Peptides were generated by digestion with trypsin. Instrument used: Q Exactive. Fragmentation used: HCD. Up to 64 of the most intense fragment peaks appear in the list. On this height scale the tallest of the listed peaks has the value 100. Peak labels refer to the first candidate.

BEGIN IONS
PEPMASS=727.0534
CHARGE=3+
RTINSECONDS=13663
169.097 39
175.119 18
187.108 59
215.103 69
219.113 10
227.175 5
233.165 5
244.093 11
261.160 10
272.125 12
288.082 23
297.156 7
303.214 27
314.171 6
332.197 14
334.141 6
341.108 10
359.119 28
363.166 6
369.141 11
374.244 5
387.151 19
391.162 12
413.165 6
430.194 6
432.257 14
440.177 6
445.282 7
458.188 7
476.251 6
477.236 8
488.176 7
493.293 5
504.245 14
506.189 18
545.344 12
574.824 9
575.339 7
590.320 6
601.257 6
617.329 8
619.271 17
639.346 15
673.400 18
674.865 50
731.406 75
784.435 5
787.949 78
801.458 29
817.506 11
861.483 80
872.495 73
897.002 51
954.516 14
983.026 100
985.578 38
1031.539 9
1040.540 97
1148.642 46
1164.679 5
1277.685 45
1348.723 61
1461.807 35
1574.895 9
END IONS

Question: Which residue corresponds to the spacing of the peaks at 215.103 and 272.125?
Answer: Subtraction gives 57.022, which matches the residue mass of glycine (G) (57.021).

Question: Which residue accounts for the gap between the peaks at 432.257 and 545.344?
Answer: Between the peaks lies a gap of 113.087, matching leucine or isoleucine (L/I), for which the residue mass is 113.084.

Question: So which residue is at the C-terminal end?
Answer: Arginine, written R.

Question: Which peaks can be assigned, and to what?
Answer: {"175.119": "y1 +R", "303.214": "y2 +K", "432.257": "y3 +E", "545.344": "y4 +L", "673.400": "y5 +Q", "801.458": "y6 +Q", "872.495": "y7 +A", "985.578": "y8 +I", "493.293": "y8^2", "1148.642": "y9 +Y", "574.824": "y9^2", "1277.685": "y10 +E", "639.346": "y10^2", "1348.723": "y11 +A", "674.865": "y11^2", "1461.807": "y12 +L", "731.406": "y12^2", "1574.895": "y13 +L", "787.949": "y13^2", "861.483": "y14^2 +F", "897.002": "y15^2 +A", "954.516": "y16^2 +D", "983.026": "y17^2 +G", "1040.540": "y18^2 +D", "215.103": "b2 +VD", "272.125": "b3 +G", "387.151": "b4 +D", "458.188": "b5 +A", "784.435": "y6-17", "1031.539": "y18-18^2", "369.141": "b4-18", "440.177": "b5-18", "187.108": "a2", "430.194": "a5", "219.113": "internal-AF", "227.175": "internal-LL", "233.165": "internal-FL-28", "244.093": "internal-GDA", "261.160": "internal-FL", "288.082": "internal-DGD", "314.171": "internal-LAE", "332.197": "internal-AFL", "334.141": "internal-DAF", "359.119": "internal-DGDA", "374.244": "internal-FLL", "391.162": "internal-GDAF", "445.282": "internal-AFLL", "476.251": "internal-YIAQ", "477.236": "internal-LAEY"}

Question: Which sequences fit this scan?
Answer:
#1 VDGDAFLLAEYIAQQLEKR, high

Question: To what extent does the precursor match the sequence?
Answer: theoretical_mz=727.0513; error=+2.9 ppm.

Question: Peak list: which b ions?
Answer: b2, b3, b4 and b5.

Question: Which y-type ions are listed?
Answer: y1, y2, y3, y4, y5, y6, y7, y8, y9, y10, y11, y12, y13, y14, y15, y16, y17 and y18.

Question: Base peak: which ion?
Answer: The identity of the m/z 983.026 peak is y17^2: the last 17 residues (GDAFLLAEYIAQQLEKR), charge 2+.